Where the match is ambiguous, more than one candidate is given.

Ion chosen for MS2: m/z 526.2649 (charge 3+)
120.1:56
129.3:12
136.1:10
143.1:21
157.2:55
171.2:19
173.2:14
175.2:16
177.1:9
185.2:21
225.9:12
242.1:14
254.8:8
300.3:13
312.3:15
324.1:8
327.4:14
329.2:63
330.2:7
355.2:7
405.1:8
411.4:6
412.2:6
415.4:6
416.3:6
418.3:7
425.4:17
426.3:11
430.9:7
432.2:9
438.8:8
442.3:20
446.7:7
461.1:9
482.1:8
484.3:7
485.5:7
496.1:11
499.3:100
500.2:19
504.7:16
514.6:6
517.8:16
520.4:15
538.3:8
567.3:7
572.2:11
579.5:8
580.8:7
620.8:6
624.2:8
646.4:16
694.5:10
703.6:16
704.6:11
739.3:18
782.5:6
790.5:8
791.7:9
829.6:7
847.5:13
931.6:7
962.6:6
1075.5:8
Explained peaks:
175.2,y_1 +R
329.2,y_3 +GP
442.3,y_4 +L
499.3,y_5 +G
646.4,y_6 +F
703.6,y_7 +G
790.5,y_8 +S
847.5,y_9 +G
962.6,y_10 +D
185.2,b_2 +AI
242.1,b_3 +G
355.2,b_4 +L
484.3,b_5 +E
931.6,b_10
312.3,y_3-NH3
425.4,y_4-NH3
415.4,y_9-H2O^2
1075.5,y_11-H2O
538.3,y_11-H2O^2
157.2,a_2 or y_1-H2O
520.4,precursor-H2O^3
120.1,imm F
500.2,y_5 M+1
Peptide candidates:
#1 AIGLEMDGSGFGLGPR - 0.99
Modified residues: none; Explained intensity: 56%; Backbone bonds with an ion: 13 of 15; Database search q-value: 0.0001; Stretches of unproven order: A1-I2, G14-P15

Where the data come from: This one is from Methylorubrum extorquens PA1. Protein cleavage by trypsin. For these measurements the instrument was Orbitrap Fusion and fragmentation was done by HCD. The fragment scans are low resolution (about ±0.5 m/z).